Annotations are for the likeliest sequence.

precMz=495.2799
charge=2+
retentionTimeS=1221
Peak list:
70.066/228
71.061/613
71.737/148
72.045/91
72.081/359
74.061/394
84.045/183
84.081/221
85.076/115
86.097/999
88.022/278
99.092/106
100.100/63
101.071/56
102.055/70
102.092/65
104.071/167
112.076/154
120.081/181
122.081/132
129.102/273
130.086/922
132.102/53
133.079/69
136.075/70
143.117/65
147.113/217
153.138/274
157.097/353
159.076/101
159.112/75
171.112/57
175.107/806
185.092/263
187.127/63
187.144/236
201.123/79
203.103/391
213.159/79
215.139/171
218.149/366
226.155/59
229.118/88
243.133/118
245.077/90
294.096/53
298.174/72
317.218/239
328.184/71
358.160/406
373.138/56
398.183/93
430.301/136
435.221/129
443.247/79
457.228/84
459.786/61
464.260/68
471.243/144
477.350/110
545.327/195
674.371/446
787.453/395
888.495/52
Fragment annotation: L/I immonium = 86.097, y1-NH3 = 130.086, a2 = 175.107, y6 = 674.371, int LED = 358.160, y7 = 787.453, a1 = 74.061, b2 = 203.103, y2 = 218.149, V immonium = 72.081, y1-H2O = 129.102, b2-H2O = 185.092, y3 = 317.218, int TL-CO = 187.144, K-NH3 immonium = 84.081, y1 = 147.113, y5 = 545.327, E-H2O immonium = 84.045, int TL = 215.139, int LEDI = 471.243, y4 = 430.301, int LE = 243.133, int ED = 245.077, int DI = 229.118, int EDIV = 457.228, y2-NH3 = 201.123, int IV = 213.159, b3-H2O = 298.174, int DIV = 328.184, E immonium = 102.055, int VA-CO = 143.117, int VA = 171.112, y8 = 888.495
Plausible peptides:
1. TTLEDIVAK (confident, 99%)
Elemental formula: C43H76N10O16
Calculated mass: 988.5441 Da
Organism: Homo sapiens
Observed mass: 988.545 Da
Order not shown by the fragments: none

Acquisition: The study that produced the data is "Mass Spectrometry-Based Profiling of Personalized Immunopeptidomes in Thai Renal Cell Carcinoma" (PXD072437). Species of origin: Homo sapiens. Sample details: material: kidney tumour tissue; clinical group: renal cell carcinoma; extract: HLA class I immunopeptides (W6/32 immunoprecipitation); fraction: 2. The samples were not digested with a protease. Measured on Q Exactive HF.